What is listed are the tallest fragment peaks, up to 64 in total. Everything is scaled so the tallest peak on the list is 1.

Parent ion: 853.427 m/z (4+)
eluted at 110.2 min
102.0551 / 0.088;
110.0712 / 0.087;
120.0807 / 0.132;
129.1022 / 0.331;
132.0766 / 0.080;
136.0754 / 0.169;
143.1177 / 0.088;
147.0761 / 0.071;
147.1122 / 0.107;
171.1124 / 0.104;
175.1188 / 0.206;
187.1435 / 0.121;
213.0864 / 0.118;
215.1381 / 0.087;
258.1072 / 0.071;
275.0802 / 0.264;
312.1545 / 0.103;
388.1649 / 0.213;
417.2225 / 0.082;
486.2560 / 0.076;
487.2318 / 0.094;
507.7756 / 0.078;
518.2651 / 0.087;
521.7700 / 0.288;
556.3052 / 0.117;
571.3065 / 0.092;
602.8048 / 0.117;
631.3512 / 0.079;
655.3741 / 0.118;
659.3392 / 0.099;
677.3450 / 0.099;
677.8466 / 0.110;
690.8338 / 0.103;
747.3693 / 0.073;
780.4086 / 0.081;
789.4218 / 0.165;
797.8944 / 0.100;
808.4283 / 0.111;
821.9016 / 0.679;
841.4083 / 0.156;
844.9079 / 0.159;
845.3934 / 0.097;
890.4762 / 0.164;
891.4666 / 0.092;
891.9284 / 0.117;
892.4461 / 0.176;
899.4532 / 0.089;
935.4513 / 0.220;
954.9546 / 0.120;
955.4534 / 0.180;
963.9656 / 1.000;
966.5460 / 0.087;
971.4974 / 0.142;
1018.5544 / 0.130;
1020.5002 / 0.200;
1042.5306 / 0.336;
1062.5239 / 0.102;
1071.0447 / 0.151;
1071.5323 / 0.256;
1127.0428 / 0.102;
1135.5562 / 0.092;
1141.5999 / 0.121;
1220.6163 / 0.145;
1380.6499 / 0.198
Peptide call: NC[+57.0215]LVKNLEAVETLGSTSTIC[+57.0215]SDKTGTLTQNR
Posterior probability: 99%
Modified residues: carbamidomethylation on C2 and carbamidomethylation on C20 | Chemical formula: C139H240N42O53S2 | Share of listed intensity explained: 63% | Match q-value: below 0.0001 | Neutral mass: 3409.679 Da | Stretches of unproven order: N1-C2, K5-E8, S21-D22, G25-T26, Q29-N30
Fragment annotation:
102.0551 / 0.088 <E immonium>;
110.0712 / 0.087 <?>;
120.0807 / 0.132 <?>;
129.1022 / 0.331 <?>;
132.0766 / 0.080 <?>;
136.0754 / 0.169 <?>;
143.1177 / 0.088 <int(AV-CO)>;
147.0761 / 0.071 <?>;
147.1122 / 0.107 <?>;
171.1124 / 0.104 <int(AV)>;
175.1188 / 0.206 <y1>;
187.1435 / 0.121 <int(TL-CO)>;
213.0864 / 0.118 <?>;
215.1381 / 0.087 <int(TL)>;
258.1072 / 0.071 <?>;
275.0802 / 0.264 <b2>;
312.1545 / 0.103 <?>;
388.1649 / 0.213 <b3>;
417.2225 / 0.082 <y3>;
486.2560 / 0.076 <b8^2>;
487.2318 / 0.094 <b4>;
507.7756 / 0.078 <?>;
518.2651 / 0.087 <y4>;
521.7700 / 0.288 <b9^2>;
556.3052 / 0.117 <?>;
571.3065 / 0.092 <b10^2>;
602.8048 / 0.117 <?>;
631.3512 / 0.079 <y5>;
655.3741 / 0.118 <?>;
659.3392 / 0.099 <?>;
677.3450 / 0.099 <b12-H2O^2>;
677.8466 / 0.110 <b12-NH3^2>;
690.8338 / 0.103 <y12^2>;
747.3693 / 0.073 <y13^2>;
780.4086 / 0.081 <?>;
789.4218 / 0.165 <y7>;
797.8944 / 0.100 <y14^2>;
808.4283 / 0.111 <?>;
821.9016 / 0.679 <?>;
841.4083 / 0.156 <y15^2>;
844.9079 / 0.159 <?>;
845.3934 / 0.097 <?>;
890.4762 / 0.164 <y8>;
891.4666 / 0.092 <?>;
891.9284 / 0.117 <y16^2>;
892.4461 / 0.176 <?>;
899.4532 / 0.089 <?>;
935.4513 / 0.220 <y17^2>;
954.9546 / 0.120 <y18-H2O^2>;
955.4534 / 0.180 <y18-NH3^2>;
963.9656 / 1.000 <y18^2>;
966.5460 / 0.087 <?>;
971.4974 / 0.142 <b8>;
1018.5544 / 0.130 <y9>;
1020.5002 / 0.200 <y19^2>;
1042.5306 / 0.336 <b9>;
1062.5239 / 0.102 <y20-NH3^2>;
1071.0447 / 0.151 <y20^2>;
1071.5323 / 0.256 <?>;
1127.0428 / 0.102 <y21-NH3^2>;
1135.5562 / 0.092 <y21^2>;
1141.5999 / 0.121 <b10>;
1220.6163 / 0.145 <y11>;
1380.6499 / 0.198 <y12>

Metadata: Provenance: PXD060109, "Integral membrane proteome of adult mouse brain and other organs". The sample is from Mus musculus. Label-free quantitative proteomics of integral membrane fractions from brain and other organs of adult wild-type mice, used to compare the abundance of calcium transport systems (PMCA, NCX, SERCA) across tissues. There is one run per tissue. Sample conditions: genotype: wild type; material: kidney; extract: integral membrane fraction (carbonate-extracted); time: adult. The digestion used trypsin.